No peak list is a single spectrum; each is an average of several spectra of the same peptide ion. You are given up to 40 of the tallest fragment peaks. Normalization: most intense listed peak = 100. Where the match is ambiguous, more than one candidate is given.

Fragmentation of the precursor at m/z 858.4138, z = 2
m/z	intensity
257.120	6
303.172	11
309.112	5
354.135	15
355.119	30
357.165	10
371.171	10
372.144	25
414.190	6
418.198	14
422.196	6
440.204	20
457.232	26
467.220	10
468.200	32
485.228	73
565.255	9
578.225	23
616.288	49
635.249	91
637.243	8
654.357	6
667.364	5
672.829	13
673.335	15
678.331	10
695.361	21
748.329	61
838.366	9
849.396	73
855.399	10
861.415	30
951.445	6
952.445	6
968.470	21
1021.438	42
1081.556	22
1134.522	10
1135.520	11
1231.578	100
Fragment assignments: 303.17 y2, 418.20 y3, 578.23 y4, 635.25 y5, 748.33 y6, 861.42 y7, 1021.44 y8, 1134.52 y9, 1231.58 y10, 616.29 y10^2+, 672.83 y11^2+, 257.12 b3, 372.14 b4, 485.23 b5, 695.36 b7, 855.40 b8, 968.47 b9, 1081.56 b10, 354.14 b4-H2O, 355.12 b4-NH3, 467.22 b5-H2O, 468.20 b5-NH3, 565.26 b6-NH3, 678.33 b7-NH3, 838.37 b8-NH3, 951.45 b9-NH3, 457.23 a5, 667.36 a7, 849.40 prec-H2O^2+, 371.17 int. PLC[+57.0215], 654.36 int. PLC[+57.0215]IIG, 673.34 y11^2+ isotope, 952.45 b9-NH3 isotope, 1135.52 y9 isotope
Peptide call: QGADLPLC[+57.0215]IIGC[+57.0215]DQR (0.99)
Modifications: carbamidomethylation on C8 and carbamidomethylation on C12; Theoretical neutral mass: 1714.8131 Da; Explained intensity: 94%

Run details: Species: Zea mays. Fragmentation: CID.